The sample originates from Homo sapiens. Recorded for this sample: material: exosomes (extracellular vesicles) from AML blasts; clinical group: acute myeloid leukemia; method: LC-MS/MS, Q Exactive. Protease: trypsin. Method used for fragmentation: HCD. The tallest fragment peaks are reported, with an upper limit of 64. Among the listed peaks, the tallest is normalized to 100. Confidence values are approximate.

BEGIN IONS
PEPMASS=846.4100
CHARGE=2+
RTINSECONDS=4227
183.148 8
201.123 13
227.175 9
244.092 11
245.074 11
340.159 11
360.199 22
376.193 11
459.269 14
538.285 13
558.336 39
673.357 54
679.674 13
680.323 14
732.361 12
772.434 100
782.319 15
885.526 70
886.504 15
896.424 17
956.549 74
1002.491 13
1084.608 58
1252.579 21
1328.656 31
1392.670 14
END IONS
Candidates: {"GFGTDEQAIVDVVANR at M+1": 0.85}
Elemental formula: C72H115N21O26; Explained intensity: 68%; Source protein: Annexin A7 (ANXA7, P20073); Location: 200-215; Precursor neutral mass: 1690.805 Da (M+1 peak)
Matched peaks:
360.199,y3
459.269,y4
558.336,y5
673.357,y6
772.434,y7
885.526,y8
956.549,y9
1084.608,y10
1328.656,y12